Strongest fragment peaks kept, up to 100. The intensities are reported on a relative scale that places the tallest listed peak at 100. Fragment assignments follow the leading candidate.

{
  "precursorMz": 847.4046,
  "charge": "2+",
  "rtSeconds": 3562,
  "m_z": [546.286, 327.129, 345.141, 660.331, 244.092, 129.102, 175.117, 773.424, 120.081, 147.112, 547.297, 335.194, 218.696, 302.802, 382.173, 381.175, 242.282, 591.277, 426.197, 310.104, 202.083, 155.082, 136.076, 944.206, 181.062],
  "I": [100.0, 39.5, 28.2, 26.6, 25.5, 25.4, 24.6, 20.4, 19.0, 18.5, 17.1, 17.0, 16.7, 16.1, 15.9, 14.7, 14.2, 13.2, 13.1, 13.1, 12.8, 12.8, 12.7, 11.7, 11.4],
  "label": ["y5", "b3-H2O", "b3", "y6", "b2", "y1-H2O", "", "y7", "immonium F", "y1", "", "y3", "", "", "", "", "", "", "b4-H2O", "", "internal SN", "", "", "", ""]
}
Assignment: QDTVSNFELNPNSTK (prob. 50%); alternatively QDTVSNFEINPNSTK (prob. 50%)

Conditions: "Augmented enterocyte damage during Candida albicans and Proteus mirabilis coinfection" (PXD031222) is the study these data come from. Species in the dataset: Candida albicans and Proteus mirabilis HI4320. The sample: strain: HI4320; medium: KBM cell culture medium; treatment: none (unconditioned medium); time: 5 h. Protease used: trypsin. Instrument of acquisition: Q Exactive HF.